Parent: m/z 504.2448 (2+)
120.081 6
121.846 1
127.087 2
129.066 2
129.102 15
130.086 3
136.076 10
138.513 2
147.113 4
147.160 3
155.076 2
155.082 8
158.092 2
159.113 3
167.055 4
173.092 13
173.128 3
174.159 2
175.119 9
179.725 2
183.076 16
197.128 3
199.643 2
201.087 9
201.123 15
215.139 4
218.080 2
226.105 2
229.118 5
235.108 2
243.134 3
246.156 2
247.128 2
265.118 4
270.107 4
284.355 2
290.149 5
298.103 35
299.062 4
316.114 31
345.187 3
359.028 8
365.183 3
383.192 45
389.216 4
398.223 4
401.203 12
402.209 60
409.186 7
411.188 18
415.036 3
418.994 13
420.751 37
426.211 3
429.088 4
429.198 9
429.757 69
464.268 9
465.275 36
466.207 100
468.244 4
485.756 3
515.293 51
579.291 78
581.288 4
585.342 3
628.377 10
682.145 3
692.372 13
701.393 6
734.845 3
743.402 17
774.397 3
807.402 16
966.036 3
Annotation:
466.207,y4
579.291,y5
402.209,y4-CH4SO
515.293,y5-CH4SO
298.103,b3-H2O
316.114,b3
411.188,b4-H2O
743.402,y7-CH4SO
807.402,y7
183.076,b2-H2O
173.092,a2
692.372,y6
401.203,a4
628.377,y6-CH4SO
201.087,b2
429.198,b4
175.119,y1
409.186,y3
290.149,y5 2+
581.288,b6-H2O
345.187,y3-CH4SO
158.092,y1-NH3
Assignment: EADIIGSM[Oxidation]R, 99%
Theoretical neutral mass: 1006.4753 Da
Cleavages seen: 6 of 8
Order not shown by the fragments: E1-A2, S7-M8

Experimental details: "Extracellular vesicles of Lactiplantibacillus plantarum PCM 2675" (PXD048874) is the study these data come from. Recorded for this sample: organism: Lactiplantibacillus plantarum; strain: PCM 2675; material: extracellular vesicles; medium: MRS agar. Digestion enzyme: trypsin. These spectra were measured on Q Exactive HF.